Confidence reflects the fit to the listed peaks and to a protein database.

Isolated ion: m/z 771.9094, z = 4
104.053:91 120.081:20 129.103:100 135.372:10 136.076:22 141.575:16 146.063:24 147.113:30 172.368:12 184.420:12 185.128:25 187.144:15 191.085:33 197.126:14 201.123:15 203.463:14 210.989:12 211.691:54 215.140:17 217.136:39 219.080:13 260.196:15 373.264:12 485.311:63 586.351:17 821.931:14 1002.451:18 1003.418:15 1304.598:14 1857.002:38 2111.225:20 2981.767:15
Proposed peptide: MSSDLKPDQLLTIVDREVSLEETPGALK, good
Mods: none; Matched intensity: 61%; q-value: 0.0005; From protein: Putative quinone oxidoreductase YhfP (yhfP, O07615); Position in protein: 288-315; Taxon: Bacillus subtilis; Precursor neutral mass: 3083.608 Da
What each peak is: imm(M) = 104.05; y1-H2O = 129.10; y1 = 147.11; internal AL = 185.13; internal LT-CO = 187.14; a2 = 191.09; internal SL = 201.12; internal LT = 215.14; b2 = 219.08; y2 = 260.20; y5 = 485.31; y6 = 586.35; y15(2+) = 821.93; b9 = 1002.45; y17 = 1857.00

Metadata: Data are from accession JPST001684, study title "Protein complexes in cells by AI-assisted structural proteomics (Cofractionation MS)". Material from Bacillus subtilis subsp. subtilis str. 168 was analysed. Recorded for this sample: strain: 168. Proteins were proteolysed with trypsin. MS used: Q Exactive.